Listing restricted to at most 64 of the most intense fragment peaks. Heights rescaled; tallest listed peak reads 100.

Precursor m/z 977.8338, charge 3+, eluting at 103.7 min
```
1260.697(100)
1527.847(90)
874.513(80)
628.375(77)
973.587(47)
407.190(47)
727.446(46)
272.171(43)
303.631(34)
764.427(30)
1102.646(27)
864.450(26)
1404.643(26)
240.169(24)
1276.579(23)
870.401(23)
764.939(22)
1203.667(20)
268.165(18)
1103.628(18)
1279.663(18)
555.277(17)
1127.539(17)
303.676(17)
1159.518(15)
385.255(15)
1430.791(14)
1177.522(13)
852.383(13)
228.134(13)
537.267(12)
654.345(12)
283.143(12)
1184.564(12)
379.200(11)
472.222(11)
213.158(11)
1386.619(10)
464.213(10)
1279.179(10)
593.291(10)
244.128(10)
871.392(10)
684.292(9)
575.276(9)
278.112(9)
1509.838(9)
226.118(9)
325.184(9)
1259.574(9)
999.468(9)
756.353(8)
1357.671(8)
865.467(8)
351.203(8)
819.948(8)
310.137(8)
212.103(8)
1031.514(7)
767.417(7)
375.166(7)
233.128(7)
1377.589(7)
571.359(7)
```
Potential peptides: {"YGGPPPDSVYSGVQPGIGTEVFVGK(cm)IPR": "75%", "anything else": "25%"}
Observed mass: 2930.480 Da
Peaks accounted for: 212.103 = int. GGP, 226.118 = int. QP, 228.134 = int. VQ, 244.128 = int. GK(cm), 268.165 = int. PGI, 272.171 = y2, 278.112 = b3, 310.137 = int. PPD, 325.184 = int. VQP, 375.166 = b4, 385.255 = y3, 407.190 = int. PPPD, 472.222 = b5, 555.277 = int. PGIGTE, 571.359 = y4, 593.291 = int. PPPDSV, 628.375 = y5, 684.292 = b7, 727.446 = y6, 764.427 = y14(2+), 819.948 = y15-NH3(2+), 852.383 = b9-H2O, 870.401 = b9, 874.513 = y7, 973.587 = y8, 1102.646 = y9, 1159.518 = b12-H2O, 1177.522 = b12, 1203.667 = y10, 1260.697 = y11, 1276.579 = b13, 1279.179 = y24(2+), 1386.619 = b14-H2O, 1404.643 = b14, 1430.791 = y13, 1509.838 = y14-H2O, 1527.847 = y14

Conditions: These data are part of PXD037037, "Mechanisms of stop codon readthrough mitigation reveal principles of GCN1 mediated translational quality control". The study's record names Caenorhabditis elegans and Homo sapiens. The enzyme used for digestion was trypsin. Instrument: Q Exactive HF (fragmentation by HCD).